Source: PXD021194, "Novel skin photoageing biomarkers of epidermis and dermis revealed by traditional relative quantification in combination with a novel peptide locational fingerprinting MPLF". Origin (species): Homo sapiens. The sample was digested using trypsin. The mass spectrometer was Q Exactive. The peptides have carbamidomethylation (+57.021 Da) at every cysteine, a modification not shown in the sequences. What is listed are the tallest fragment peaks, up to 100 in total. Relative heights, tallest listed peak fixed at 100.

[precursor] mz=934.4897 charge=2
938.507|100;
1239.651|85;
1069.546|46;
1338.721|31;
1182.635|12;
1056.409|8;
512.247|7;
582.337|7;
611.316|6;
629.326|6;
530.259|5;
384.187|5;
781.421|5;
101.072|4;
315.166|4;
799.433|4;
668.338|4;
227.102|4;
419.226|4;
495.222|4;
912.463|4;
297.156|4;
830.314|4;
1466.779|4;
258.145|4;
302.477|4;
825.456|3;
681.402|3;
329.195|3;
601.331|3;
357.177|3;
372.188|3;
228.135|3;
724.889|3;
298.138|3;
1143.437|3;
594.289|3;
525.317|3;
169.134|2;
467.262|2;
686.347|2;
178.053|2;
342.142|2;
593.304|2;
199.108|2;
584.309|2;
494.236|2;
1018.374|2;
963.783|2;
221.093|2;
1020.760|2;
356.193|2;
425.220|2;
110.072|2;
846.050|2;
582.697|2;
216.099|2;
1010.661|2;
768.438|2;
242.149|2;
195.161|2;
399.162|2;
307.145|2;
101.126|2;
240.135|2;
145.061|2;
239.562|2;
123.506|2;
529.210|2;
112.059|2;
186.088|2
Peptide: SGLGSQVGLMP[+15.9949]GSVGPVGPR (prob. 0.99)
Modified residues: oxidation on P11; Error: +1.4 ppm; Bonds covered: 15 of 19; Organism: Homo sapiens
Labelled peaks: y3 (329.20), y5 (525.32), y6 (582.34), y7 (681.40), y8 (768.44), y9 (825.46), y10 (938.51), y11 (1069.55), y12 (1182.64), y13 (1239.65), y14 (1338.72), y15 (1466.78), b2 (145.06), b3 (258.15), b4 (315.17), b6 (530.26), b7 (629.33), b8 (686.35), b9 (799.43), y15-H2O++ (724.89), b3-H2O (240.14), b4-H2O (297.16), b5-H2O (384.19), b6-H2O (512.25), b7-H2O (611.32), b8-H2O (668.34), b9-H2O (781.42), b10-H2O (912.46), a7 (601.33), internal-SQ (216.10), internal-QV (228.14), internal-P[+15.9949]GSV (357.18), internal-GSQV (372.19), immonium Q (101.07)